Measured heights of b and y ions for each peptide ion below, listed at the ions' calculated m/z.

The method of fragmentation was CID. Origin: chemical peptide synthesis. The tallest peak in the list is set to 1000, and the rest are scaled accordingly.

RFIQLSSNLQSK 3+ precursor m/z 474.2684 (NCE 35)
234.14   154 [y2]
273.16   269 [b4 2+]
329.71   539 [b5 2+]
338.68   115 [y6 2+]
362.20   154 [y3]
373.22   1000 [b6 2+]
382.20   269 [y7 2+]
417.26   154 [b3]
438.74   192 [y8 2+]
530.30   308 [b9 2+]
545.32   615 [b4]
589.33   192 [y5]
594.33   192 [b10 2+]
637.85   154 [b11 2+]
658.40   385 [b5]
676.36   577 [y6]
745.44   115 [b6]
763.39   423 [y7]
876.48   115 [y8]

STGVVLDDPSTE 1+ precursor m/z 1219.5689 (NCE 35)
433.19   180 [y4]
444.25   70 [b5]
548.22   130 [y5]
557.33   80 [b6]
663.25   90 [y6]
672.36   190 [b7]
776.33   360 [y7]
787.38   700 [b8]
875.40   360 [y8]
884.44   80 [b9]
971.47   120 [b10]
974.47   60 [y9]
1031.49   200 [y10]
1072.52   1000 [b11]

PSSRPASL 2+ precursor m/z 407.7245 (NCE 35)
132.10   70 [y1]
185.09   220 [b2]
219.13   160 [y2]
272.12   10 [b3]
298.66   110 [b6 2+]
342.18   590 [b7 2+]
387.22   220 [y4]
428.23   240 [b4]
525.28   10 [b5]
543.32   70 [y5]
596.32   230 [b6]
630.36   1000 [y6]
683.35   200 [b7]
717.39   950 [y7]

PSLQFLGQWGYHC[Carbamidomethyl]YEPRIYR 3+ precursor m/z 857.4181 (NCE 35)
298.18   20 [b3]
352.71   80 [y5 2+]
426.23   70 [b4]
451.27   10 [y3]
498.77   20 [y7 2+]
573.30   60 [b5]
578.78   30 [y8 2+]
647.31   80 [y9 2+]
686.39   70 [b6]
704.42   70 [y5]
707.85   10 [b12 2+]
728.84   30 [y10 2+]
743.41   20 [b7]
757.35   250 [y11 2+]
787.86   10 [b13 2+]
850.39   170 [y12 2+]
869.40   10 [b14 2+]
871.47   20 [b8]
914.42   90 [y13 2+]
942.93   1000 [y14 2+]
996.53   20 [y7]
999.48   530 [y15 2+]
1057.55   40 [b9]
1060.49   10 [b17 2+]
1073.01   610 [y16 2+]
1137.04   330 [y17 2+]
1193.58   150 [y18 2+]
1198.57   30 [b19 2+]
1237.10   120 [y19 2+]
1277.63   20 [b11]
1414.69   20 [b12]
1866.83   10 [b15]

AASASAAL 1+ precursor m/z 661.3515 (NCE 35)
230.11   20 [b3]
301.15   40 [b4]
361.21   40 [y4]
388.18   100 [b5]
432.25   40 [y5]
459.22   560 [b6]
519.28   100 [y6]
530.26   1000 [b7]

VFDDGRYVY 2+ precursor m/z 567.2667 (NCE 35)
182.08   270 [y1]
247.14   250 [b2]
281.15   50 [y2]
329.17   20 [y5 2+]
362.17   100 [b3]
427.20   100 [b7 2+]
444.21   30 [y3]
477.20   700 [b4]
517.73   90 [y8 2+]
600.31   10 [y4]
657.34   110 [y5]
690.32   110 [b6]
772.36   160 [y6]
853.38   150 [b7]
887.39   930 [y7]
952.45   1000 [b8]
1034.46   50 [y8]

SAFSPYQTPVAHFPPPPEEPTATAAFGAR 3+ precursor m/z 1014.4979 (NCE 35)
393.18   20 [b4]
481.76   20 [y10 2+]
490.23   20 [b5]
521.28   20 [y5]
592.32   20 [y6]
653.29   30 [b6]
659.33   20 [y13 2+]
693.37   30 [y7]
707.85   150 [y14 2+]
756.38   320 [y15 2+]
764.40   30 [y8]
765.87   30 [b14 2+]
781.35   40 [b7]
804.90   1000 [y16 2+]
814.40   60 [b15 2+]
862.93   50 [b16 2+]
865.45   40 [y9]
878.44   80 [y17 2+]
882.40   50 [b8]
946.97   20 [y18 2+]
962.51   400 [y10]
975.97   20 [b18 2+]
979.45   20 [b9]
982.49   60 [y19 2+]
1032.02   30 [y20 2+]
1040.49   70 [b19 2+]
1078.52   10 [b10]
1080.55   410 [y21 2+]
1091.55   40 [y11]
1131.07   240 [y22 2+]
1139.54   20 [b21 2+]
1149.56   20 [b11]
1175.06   20 [b22 2+]
1195.10   60 [y23 2+]
1220.59   30 [y12]
1225.59   10 [b23 2+]
1276.63   70 [y24 2+]
1286.62   40 [b12]
1296.62   10 [b25 2+]
1317.64   150 [y13]
1325.16   560 [y25 2+]
1368.67   140 [y26 2+]
1370.16   70 [b26 2+]
1414.70   120 [y14]
1433.68   220 [b13]
1442.21   20 [y27 2+]
1511.75   90 [y15]
1530.74   60 [b14]
1608.80   110 [y16]
1627.79   20 [b15]